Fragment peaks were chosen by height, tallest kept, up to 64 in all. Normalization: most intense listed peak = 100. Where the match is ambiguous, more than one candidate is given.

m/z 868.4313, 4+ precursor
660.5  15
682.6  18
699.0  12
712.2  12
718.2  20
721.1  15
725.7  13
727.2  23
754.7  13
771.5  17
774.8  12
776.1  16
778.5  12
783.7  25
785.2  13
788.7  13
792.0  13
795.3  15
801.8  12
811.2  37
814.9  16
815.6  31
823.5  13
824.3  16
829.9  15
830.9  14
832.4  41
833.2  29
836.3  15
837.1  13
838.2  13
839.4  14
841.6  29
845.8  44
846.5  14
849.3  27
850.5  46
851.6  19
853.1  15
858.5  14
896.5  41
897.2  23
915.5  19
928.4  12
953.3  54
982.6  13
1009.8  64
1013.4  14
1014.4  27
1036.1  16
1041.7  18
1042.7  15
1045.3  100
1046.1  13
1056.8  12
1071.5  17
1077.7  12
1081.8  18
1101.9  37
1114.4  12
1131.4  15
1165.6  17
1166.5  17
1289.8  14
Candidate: THESDTGSPEVQ[Deamidated]IAILTDSINNLNEHLRTHK, probability 20%; alternatively THESDTGSPEVQIAILTDSINNLNEHLRTHK as its M+1 isotope, probability 5%
Observed mass: 3469.696 Da
What each peak is, taking the likeliest candidate: 811.2 y21 3+; 896.5 y15 2+; 953.3 y16 2+; 1009.8 y17 2+; 1045.3 y18 2+; 1101.9 y19 2+

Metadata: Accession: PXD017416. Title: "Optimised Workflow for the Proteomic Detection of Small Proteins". Material from Bacillus subtilis subsp. subtilis str. 168 was analysed. Sample details: strain: 168 trp+; material: cells (intracellular proteins); extract: Lys-C digest; method: LTQ Orbitrap Elite, CID. Frag. method: CID. The fragment scans are low resolution (about ±0.5 m/z).